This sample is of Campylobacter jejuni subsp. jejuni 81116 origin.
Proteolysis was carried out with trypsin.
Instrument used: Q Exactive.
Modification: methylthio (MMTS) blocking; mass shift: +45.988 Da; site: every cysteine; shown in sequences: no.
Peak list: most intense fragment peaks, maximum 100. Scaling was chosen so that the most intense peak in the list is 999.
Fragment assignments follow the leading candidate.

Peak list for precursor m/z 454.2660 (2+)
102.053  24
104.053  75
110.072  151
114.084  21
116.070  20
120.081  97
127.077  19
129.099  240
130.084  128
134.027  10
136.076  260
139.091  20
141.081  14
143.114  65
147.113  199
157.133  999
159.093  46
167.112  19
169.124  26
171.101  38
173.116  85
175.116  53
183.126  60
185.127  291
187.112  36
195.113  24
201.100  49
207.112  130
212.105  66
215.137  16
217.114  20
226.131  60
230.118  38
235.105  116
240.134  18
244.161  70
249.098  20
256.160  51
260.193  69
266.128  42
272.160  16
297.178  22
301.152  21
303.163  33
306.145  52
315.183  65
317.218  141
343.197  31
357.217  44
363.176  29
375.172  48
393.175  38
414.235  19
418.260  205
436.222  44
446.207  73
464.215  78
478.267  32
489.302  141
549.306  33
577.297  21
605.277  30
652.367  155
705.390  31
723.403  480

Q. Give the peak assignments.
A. y1+ 147.11; y2+ 260.19; y3+ 317.22; y4+ 418.26; y5+ 489.30; y6+ 652.37; y7+ 723.40; b2+ 185.13; y1-NH3+ 130.08; y7-H2O+ 705.39; a2+ 157.13; TGI internal 272.16; AYA internal 306.15; ATGI internal 343.20; YATG internal 393.18; immonium Y 136.08

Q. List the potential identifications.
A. AIAYATGIK
Reliability: 99%
Alternatives: none close

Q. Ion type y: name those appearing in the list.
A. y1, y2, y3, y4, y5, y6 and y7.

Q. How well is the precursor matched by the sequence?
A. The theoretical value, m/z 454.2660, yields a relative error of 0.0 ppm.

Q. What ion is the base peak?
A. That's a2+ at m/z 157.133, in other words the first 2 residues (AI), charge 1+, minus CO.